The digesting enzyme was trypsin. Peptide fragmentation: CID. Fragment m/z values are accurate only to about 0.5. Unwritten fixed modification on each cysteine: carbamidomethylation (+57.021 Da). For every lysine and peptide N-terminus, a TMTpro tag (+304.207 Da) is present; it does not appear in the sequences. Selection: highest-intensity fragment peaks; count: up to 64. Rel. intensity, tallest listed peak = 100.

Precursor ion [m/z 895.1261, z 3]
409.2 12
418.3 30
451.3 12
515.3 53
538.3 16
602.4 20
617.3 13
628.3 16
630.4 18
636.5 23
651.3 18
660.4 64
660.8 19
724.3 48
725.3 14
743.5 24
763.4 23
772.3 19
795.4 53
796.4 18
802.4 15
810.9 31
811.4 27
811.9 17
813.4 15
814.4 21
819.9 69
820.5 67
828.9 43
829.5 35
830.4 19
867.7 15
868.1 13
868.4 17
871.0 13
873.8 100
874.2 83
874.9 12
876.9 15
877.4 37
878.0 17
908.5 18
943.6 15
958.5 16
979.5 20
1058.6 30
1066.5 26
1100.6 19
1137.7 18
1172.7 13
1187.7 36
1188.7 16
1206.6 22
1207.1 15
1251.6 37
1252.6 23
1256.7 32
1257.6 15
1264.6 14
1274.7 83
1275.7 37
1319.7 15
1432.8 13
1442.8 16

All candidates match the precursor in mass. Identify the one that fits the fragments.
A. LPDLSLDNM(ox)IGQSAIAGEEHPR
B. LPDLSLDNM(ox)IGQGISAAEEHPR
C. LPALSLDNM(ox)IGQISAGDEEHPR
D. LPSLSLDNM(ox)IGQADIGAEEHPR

LPDLSLDNM(ox)IGQSAIAGEEHPR, option A.

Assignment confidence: very high, 99%
Assigned peaks: 409.2 [y3], 538.3 [y4], 724.3 [y6], 795.4 [y7], 908.5 [y8], 979.5 [y9], 1066.5 [y10], 1251.6 [y12], 813.4 [y15²⁺], 871.0 [y16²⁺], 418.3 [b1], 515.3 [b2], 630.4 [b3], 743.5 [b4], 943.6 [b6], 1058.6 [b7], 1172.7 [b8], 1319.7 [b9], 1432.8 [b10], 1206.6 [b20²⁺], 617.3 [y12-H2O²⁺], 602.4 [a3], 725.3 [y6 iso1], 796.4 [y7 iso1], 1252.6 [y12 iso1]